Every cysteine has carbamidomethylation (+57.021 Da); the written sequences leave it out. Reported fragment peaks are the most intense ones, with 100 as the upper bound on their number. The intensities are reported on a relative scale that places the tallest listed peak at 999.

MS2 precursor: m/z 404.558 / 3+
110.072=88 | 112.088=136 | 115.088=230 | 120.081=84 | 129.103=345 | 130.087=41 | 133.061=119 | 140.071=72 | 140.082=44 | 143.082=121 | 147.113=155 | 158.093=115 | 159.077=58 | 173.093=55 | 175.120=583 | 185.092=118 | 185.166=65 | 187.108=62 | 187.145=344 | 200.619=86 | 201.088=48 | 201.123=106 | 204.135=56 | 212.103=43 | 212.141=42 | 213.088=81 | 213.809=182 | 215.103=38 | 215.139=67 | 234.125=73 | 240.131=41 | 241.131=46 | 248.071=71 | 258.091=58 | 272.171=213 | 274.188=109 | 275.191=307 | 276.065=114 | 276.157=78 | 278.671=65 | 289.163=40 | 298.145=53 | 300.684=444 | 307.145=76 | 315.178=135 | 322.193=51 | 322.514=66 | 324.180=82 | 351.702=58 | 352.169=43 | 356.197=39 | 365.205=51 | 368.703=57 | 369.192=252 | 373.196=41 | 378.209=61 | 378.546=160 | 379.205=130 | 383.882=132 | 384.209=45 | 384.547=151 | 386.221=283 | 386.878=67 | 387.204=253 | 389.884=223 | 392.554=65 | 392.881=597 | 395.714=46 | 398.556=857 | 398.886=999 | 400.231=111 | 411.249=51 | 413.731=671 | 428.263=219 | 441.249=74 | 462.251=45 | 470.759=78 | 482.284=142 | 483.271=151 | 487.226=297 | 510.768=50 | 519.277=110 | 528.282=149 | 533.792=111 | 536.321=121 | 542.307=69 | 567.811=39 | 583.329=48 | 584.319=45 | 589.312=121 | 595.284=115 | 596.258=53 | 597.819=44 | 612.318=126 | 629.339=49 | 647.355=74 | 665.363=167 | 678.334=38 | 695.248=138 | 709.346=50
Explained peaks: 175.120 (y1) | 272.171 (y2) | 300.684 (y5(2+)) | 365.205 (y6(2+)) | 413.731 (y7(2+)) | 276.157 (y7(3+)) | 542.307 (y9(2+)) | 386.221 (b3) | 483.271 (b4) | 612.318 (b5) | 470.759 (b8(2+)) | 519.277 (b9(2+)) | 158.093 (y1-NH3) | 411.249 (y3-NH3) | 482.284 (y4-NH3) | 583.329 (y5-NH3) | 356.197 (y6-H2O(2+)) | 533.792 (y9-NH3(2+)) | 212.103 (b2-H2O) | 213.088 (b2-NH3) | 369.192 (b3-NH3) | 595.284 (b5-NH3) | 298.145 (b5-NH3(2+)) | 510.768 (b9-NH3(2+)) | 584.319 (a5) | 398.556 (precursor-H2O(3+)) | 398.886 (precursor-NH3(3+)) | 173.093 (internal-TA) | 112.088 (R-NH3 immonium)
Peptide: QTRPETARPR (0.98)
PTMs: none; Cleavages seen: 6 of 9; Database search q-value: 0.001; Protein match: Ribosomal protein S10 (rps10, Q7T1J9); Protein positions: 97-106; Protein's organism: Danio rerio; Neutral mass: 1210.652 Da; Residues the ladder does not order: T2-R3, T6-R8

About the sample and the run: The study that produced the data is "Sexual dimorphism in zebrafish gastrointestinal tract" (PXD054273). The biological source of the sample is Danio rerio. Sample details: material: gastrointestinal tract. Protease for the digest: trypsin. Instrument and fragmentation method: Q Exactive HF, HCD.